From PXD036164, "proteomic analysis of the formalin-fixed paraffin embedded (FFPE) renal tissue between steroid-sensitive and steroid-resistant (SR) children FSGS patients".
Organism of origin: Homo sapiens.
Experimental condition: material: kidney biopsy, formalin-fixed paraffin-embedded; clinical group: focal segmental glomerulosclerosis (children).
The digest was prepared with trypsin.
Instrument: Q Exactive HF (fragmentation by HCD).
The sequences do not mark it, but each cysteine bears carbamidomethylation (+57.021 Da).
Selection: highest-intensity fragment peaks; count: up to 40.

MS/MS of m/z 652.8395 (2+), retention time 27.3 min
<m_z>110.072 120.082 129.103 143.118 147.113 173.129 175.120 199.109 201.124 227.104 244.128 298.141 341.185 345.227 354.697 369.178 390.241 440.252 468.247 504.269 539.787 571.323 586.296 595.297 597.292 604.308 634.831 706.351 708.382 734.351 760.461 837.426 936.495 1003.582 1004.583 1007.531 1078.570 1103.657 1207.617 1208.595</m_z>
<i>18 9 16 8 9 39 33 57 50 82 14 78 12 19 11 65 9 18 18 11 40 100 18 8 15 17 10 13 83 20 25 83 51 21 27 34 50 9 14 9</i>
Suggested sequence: PEAAVEHPEAVR
Posterior probability: 0.99
Other possibilities: none close
Modifications: none
Molecular formula: C56H89N17O19
Calculated monoisotopic mass: 1303.6521 Da
Precursor error: +9.5 ppm
Matched intensity: 77%
Bond coverage: 9 of 11
Annotation: y1 (175.120), y3 (345.227), y5 (571.323), y6 (708.382), y6^2 (354.697), y7 (837.426), y8 (936.495), y9 (1007.531), y9^2 (504.269), y10 (1078.570), y10^2 (539.787), y11 (1207.617), y11^2 (604.308), b2 (227.104), b3 (298.141), b4 (369.178), b5 (468.247), b6 (597.292), b7 (734.351), a2 (199.109), a4 (341.185), a5 (440.252), a7 (706.351), imm(H) (110.072)